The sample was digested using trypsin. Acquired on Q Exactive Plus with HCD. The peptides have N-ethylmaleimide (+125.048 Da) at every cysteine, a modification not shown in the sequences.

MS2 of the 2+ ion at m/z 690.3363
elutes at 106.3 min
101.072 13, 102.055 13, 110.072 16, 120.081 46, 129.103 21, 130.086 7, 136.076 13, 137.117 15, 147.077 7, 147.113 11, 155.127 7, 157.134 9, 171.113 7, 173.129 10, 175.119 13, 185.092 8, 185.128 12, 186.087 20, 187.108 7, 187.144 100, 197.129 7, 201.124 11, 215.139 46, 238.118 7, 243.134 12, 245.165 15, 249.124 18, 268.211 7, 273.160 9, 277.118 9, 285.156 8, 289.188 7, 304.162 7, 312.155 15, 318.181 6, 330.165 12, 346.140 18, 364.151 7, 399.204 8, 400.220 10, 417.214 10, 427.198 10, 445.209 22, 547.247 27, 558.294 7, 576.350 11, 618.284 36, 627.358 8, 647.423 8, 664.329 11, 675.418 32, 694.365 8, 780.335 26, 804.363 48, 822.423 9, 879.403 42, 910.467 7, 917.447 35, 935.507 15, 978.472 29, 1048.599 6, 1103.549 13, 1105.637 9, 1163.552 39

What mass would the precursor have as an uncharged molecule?
1378.658 Da, obtained as 2 × (m/z − 1.00728).

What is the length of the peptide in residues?
Its length is 12 residues.

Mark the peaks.
175.119 y1 +R, 304.162 y2 +E, 547.247 y5 +GGE, 618.284 y6 +A, 804.363 y7 +W, 917.447 y8 +L, 1103.549 y10 +SV, 277.118 b2 +EF, 364.151 b3 +S, 346.140 b3-H2O, 445.209 b4-H2O, 558.294 b5-H2O, 102.055 a1, 249.124 a2, 186.087 internal-AGG, 120.081 Imm-F

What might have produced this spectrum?
EFSVLWAGGEER (0.99)
Looks chimeric with: TLGQVVCFTER, charge 2, m/z 689.35; its peaks: 215.139 b2, 400.220 b4, 780.335 y5, 879.403 y6, 978.472 y7, 1163.552 y9